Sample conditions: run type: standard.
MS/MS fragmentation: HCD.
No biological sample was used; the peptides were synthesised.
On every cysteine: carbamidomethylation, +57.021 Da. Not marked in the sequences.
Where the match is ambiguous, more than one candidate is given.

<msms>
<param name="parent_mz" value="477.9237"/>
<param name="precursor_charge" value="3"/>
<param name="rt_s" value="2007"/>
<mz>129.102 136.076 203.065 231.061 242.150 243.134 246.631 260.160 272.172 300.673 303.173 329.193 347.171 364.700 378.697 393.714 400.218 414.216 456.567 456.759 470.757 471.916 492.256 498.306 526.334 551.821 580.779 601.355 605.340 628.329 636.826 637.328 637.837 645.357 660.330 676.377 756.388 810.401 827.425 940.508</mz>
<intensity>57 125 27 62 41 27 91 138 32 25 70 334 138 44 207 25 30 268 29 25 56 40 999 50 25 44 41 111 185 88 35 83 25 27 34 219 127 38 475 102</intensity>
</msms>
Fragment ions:
y2	272.172
y3	329.193
y4	492.256
y4++	246.631
y5	605.340
y5++	303.173
y6	676.377
y10++	551.821
y11++	601.355
b2	231.061
b6	628.329
b7	756.388
b7++	378.697
b8	827.425
b8++	414.216
b9	940.508
b9++	470.757
b8-NH3	810.401
a2	203.065
precursor-H2O+++	471.916
int IQ	242.150
int DVKG	400.218
imm. Y	136.076
Putative IDs:
#1 DDVKGIQALYGPR (secure)
Formula: C63H102N18O20
Calculated monoisotopic mass: 1430.7518 Da
Share of listed intensity explained: 82%
Measured neutral mass: 1430.749 Da